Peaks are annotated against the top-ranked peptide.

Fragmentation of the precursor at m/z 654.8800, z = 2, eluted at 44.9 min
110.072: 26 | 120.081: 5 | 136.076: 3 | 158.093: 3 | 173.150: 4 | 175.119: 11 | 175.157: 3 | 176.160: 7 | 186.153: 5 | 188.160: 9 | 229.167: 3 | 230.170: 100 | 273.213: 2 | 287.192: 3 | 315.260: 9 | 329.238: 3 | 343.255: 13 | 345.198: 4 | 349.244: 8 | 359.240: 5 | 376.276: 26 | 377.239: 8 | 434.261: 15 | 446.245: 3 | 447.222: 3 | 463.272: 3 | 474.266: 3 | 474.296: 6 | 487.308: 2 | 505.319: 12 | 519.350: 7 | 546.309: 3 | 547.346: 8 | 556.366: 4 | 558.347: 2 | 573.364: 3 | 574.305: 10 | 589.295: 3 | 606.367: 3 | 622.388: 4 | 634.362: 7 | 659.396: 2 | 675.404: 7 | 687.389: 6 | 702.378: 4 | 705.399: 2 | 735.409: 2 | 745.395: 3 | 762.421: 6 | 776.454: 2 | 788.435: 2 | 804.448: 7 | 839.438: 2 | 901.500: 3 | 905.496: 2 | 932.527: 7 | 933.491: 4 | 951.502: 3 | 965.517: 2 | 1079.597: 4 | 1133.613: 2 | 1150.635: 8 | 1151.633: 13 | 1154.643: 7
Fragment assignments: cleaved tag at 230.170, y1 at 376.276, b2 at 434.261, y2 at 505.319, b1 at 377.239, a1 at 349.244, b3 at 547.346, a3 at 519.350, y6 at 932.527, y3 at 634.362, b5 at 804.448, b4 at 675.404, y4 at 762.421, imm(F) at 120.081, b6 at 933.491, y4-NH3 at 745.395, a6 at 905.496, y2-H2O at 487.308, a5 at 776.454
Proposed peptide: [+229.1629]-FGIQEEK[+229.1629]
ID confidence: 0.90
Formula: C54[13C]8H99N11[15N]2O17
Monoisotopic mass: 1307.7491 Da
Mass error: -2.8 ppm
Share of listed intensity explained: 51%
Cleavages seen: 6 of 6
Protein: WASH complex subunit 4 (Washc4, Q3UMB9)
Residues: 234-240
Neutral mass: 1307.745 Da

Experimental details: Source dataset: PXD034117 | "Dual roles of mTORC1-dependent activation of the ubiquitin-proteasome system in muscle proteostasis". In terms of species, the sample is from Mus musculus. Digestion was done with trypsin. Mass spectrometer used: Q Exactive HF.